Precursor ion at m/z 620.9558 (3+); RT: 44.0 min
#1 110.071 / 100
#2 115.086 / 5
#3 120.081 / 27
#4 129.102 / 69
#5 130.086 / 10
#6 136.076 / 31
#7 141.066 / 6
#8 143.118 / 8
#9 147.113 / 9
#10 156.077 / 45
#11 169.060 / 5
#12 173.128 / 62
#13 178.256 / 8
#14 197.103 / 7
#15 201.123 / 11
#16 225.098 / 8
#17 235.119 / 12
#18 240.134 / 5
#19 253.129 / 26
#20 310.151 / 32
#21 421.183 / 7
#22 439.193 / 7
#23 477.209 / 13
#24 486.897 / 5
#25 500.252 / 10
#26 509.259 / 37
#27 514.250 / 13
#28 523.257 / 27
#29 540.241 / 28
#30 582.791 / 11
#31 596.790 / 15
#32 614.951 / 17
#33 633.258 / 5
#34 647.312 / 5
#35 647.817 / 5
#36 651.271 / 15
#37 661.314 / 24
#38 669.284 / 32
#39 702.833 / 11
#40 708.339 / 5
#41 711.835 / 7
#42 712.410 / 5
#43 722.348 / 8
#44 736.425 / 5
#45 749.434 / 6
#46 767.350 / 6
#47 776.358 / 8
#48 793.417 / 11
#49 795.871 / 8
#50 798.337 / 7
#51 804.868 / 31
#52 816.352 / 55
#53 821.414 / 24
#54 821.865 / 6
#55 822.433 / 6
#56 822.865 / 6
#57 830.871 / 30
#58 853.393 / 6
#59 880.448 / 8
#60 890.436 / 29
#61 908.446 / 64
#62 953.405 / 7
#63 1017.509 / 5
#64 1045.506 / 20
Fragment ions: {"y1 +H": 156.077, "y2 +P": 253.129, "y3 +G": 310.151, "y4 +E": 439.193, "y5 +T": 540.241, "y6 +E": 669.284, "y7 +F": 816.352, "y8 +H": 953.405, "y8++": 477.209, "y14++": 830.871, "b2 +SL": 201.123, "b6": 722.348, "b7 +V": 821.414, "b8 +S": 908.446, "b9 +H": 1045.506, "b9++": 523.257, "b10++ +F": 596.790, "b11++ +E": 661.314, "b12++ +T": 711.835, "b13++ +E": 776.358, "b14++ +G": 804.868, "b15++ +P": 853.393, "y2-H2O": 235.119, "y4-H2O": 421.183, "y6-H2O": 651.271, "y7-H2O": 798.337, "y14-H2O++": 821.865, "b8-H2O": 890.436, "b9-H2O++": 514.250, "b12-H2O++": 702.833, "b13-H2O++": 767.350, "a2": 173.128, "a7": 793.417, "a8": 880.448, "a9": 1017.509, "precursor-H2O+++": 614.951, "internal SH-CO": 197.103, "internal SH": 225.098, "imm H": 110.071, "imm F": 120.081, "imm Y": 136.076}
Best candidate: SLSDRYVSHFETEGPH [0.99]
Mods: none; Calculated mass: 1859.8438 Da; Precursor mass error: +0.9 ppm; Share of listed intensity explained: 79%; Bond coverage: 11 of 15; Precursor neutral mass: 1859.846 Da; Stretches of unproven order: S1-L2, S3-Y6

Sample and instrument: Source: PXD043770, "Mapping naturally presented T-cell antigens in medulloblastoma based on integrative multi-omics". Sample organism: Homo sapiens. Immunopeptidomics atlas of medulloblastoma: HLA class I and class II peptides were immunoprecipitated from tumors of patients and sequenced by LC-MS/MS to find tumor-associated antigens, compared against a benign immunopeptidome database and integrated with transcriptomic and epigenetic data. Each tumor gives HLA class I and, for some, class II eluates, often with repeated injections. Conditions of this sample: material: brain tumor tissue; clinical group: medulloblastoma; extract: HLA class II immunoprecipitation (Tü39 and L243). Keep in mind that nobody digested this sample with a protease before measuring it. Instrument = Orbitrap Fusion Lumos; fragmentation = HCD.